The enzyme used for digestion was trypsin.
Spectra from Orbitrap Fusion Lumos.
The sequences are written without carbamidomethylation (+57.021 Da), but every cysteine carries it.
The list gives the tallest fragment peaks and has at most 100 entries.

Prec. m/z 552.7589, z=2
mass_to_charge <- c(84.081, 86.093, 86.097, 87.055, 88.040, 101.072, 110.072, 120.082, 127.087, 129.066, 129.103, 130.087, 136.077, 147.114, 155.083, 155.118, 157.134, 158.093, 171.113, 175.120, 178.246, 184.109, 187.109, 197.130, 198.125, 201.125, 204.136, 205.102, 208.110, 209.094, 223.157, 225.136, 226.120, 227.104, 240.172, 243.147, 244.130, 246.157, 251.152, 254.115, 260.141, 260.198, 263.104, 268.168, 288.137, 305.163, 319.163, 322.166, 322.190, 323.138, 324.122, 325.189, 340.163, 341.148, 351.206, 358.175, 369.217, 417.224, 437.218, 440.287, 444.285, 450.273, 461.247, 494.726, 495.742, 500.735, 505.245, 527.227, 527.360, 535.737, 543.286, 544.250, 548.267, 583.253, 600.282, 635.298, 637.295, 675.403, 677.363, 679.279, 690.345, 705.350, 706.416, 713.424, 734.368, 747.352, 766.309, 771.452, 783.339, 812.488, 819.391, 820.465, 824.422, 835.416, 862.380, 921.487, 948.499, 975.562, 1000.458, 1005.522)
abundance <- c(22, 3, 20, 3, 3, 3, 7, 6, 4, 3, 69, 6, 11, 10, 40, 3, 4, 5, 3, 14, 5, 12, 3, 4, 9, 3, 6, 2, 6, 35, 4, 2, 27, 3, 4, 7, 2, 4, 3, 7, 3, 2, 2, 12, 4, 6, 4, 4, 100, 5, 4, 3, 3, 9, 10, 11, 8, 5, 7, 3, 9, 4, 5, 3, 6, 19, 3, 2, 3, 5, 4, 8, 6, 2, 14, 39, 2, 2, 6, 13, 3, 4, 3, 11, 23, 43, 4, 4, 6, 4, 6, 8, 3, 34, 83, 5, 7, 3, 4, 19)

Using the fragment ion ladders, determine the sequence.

The precursor ion at m/z 552.7589 carries charge 2+, so its neutral mass is 1103.503 Da.

y ladder (C-terminus first), start = water + proton (19.018):
y1 175.120: +156.102 = R
y2 322.190: +147.070 = F
y3 437.218: +115.028 = D
y4 600.282: +163.064 = Y
y5 747.352: +147.070 = F
y6 862.380: +115.028 = D
The gap from the last y ion to the whole peptide (MH+) is 242.13, which corresponds to a gap that may be E + L/I, or K + N (this step gives no order)

b ladder as read from the N-terminus, with a proton (1.007) as the base:
b2 243.147: +242.140 = a gap that may be E + L/I, or K + N (this step gives no order)
b3 358.175: +115.028 = D
b4 505.245: +147.070 = F
b6 783.339: +278.094 = a gap that may be D + Y, or F + M, or M + M(+15.99) (this step gives no order)
Gap from the last b ion to MH+ - H2O: 303.16 = a gap that may be F + R (this step gives no order)

Putting the steps together: {242.140}DFYDFR. This is not a full sequence.

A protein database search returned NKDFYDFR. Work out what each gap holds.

- NK: calculated 242.138, observed 242.140
Its calculated mass is 1103.504 Da, and the precursor gives 1103.503.

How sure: high
Ion assignments: immonium K-NH3 at 84.081, a1+ at 87.055, immonium D at 88.040, immonium F at 120.082, immonium Y at 136.077, y1-NH3+ at 158.093, y1+ at 175.120, b2-H2O+ at 225.136, b2-NH3+ at 226.120, b2+ at 243.147, y2-NH3+ at 305.163, y2+ at 322.190, b3-H2O+ at 340.163, b3-NH3+ at 341.148, b3+ at 358.175, y3+ at 437.218, y7++ at 495.742, b4+ at 505.245, parent-NH3++ at 544.250, y4-NH3+ at 583.253, y4+ at 600.282, y5+ at 747.352, b6-NH3+ at 766.309, b6+ at 783.339, y6+ at 862.380